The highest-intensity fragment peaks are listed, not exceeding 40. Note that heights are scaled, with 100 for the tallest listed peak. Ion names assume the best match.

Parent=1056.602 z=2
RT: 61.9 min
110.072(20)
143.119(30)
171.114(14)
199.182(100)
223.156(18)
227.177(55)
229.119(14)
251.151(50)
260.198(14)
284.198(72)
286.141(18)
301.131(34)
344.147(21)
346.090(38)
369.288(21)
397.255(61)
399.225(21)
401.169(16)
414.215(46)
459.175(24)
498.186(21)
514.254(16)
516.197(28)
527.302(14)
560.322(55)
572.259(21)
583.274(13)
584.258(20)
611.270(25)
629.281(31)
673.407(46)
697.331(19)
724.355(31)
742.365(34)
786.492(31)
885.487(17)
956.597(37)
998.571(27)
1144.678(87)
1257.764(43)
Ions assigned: 260.198 y2 | 397.255 y3 | 560.322 y4 | 673.407 y5 | 786.492 y6 | 956.597 y8 | 1144.678 y10 | 1257.764 y11 | 227.177 b2 | 284.198 b3 | 742.365 b7 | 724.355 b7-18 | 199.182 a2 | 143.119 IG-28 internal | 171.114 IG internal | 223.156 HL-28 internal | 229.119 ID internal | 251.151 HL internal | 286.141 GID internal | 301.131 YH internal | 344.147 IDD internal | 346.090 DDD internal | 399.225 IGID internal | 401.169 GIDD internal | 414.215 LYH internal | 459.175 IDDD internal | 527.302 ILYH internal | 110.072 immonium H
Match: LIGIDDDLLSTGIILYHLK
How sure: 99%
Chemical formula: C98H162N22O29
Calculated mass: 2111.1878 Da
Cleavages seen: 11 of 18
Source protein: Kinesin-like protein KIF16B (KIF16B, Q96L93)
Residues: 456-474
Protein's organism: Homo sapiens
Observed mass: 2111.189 Da

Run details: The sample was prepared from Homo sapiens. Peptide fragmentation: HCD.